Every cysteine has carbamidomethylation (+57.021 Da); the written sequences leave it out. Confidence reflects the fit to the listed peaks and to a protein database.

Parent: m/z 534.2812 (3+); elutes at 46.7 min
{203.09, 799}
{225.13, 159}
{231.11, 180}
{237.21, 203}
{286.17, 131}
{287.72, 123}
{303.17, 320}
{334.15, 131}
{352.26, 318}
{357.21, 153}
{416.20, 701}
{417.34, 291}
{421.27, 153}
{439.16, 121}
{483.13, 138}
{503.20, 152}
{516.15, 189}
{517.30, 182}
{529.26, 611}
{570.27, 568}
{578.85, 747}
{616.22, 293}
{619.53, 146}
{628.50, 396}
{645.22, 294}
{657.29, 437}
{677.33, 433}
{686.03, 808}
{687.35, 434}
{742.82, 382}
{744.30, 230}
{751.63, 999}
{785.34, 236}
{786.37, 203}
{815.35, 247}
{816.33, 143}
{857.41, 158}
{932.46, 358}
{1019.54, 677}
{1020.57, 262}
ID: VMDVHSFQQLLQR
Probability: 99%
Modifications: none; Formula: C70H113N21O20S; Calculated monoisotopic mass: 1599.8191 Da; Mass error: +1.6 ppm; Intensity explained: 58%; Backbone bonds with an ion: 11 of 12; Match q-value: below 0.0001; Protein: Ribosomal RNA small subunit methyltransferase E (rsmE, P54461)
Fragment assignments: 203.09 (a2); 231.11 (b2); 286.17 (y2-NH3); 303.17 (y2); 416.20 (y3); 529.26 (y4); 578.85 (y9^2); 619.53 (y10-H2O^2); 628.50 (y10^2); 657.29 (y5); 686.03 (y11^2); 751.63 (y12^2); 785.34 (y6); 932.46 (y7); 1019.54 (y8); 1020.57 (y8 iso1)

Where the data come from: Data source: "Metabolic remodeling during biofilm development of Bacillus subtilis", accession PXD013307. Source organism: Bacillus subtilis subsp. subtilis NCIB 3610 = ATCC 6051 = DSM 10. Conditions of this sample: strain: NCIB 3610; material: pellicle biofilm cells; time: 32 h. Digestion: trypsin. The fragmentation method was HCD. Fragments were measured at unit resolution, so match them within 0.5 m/z.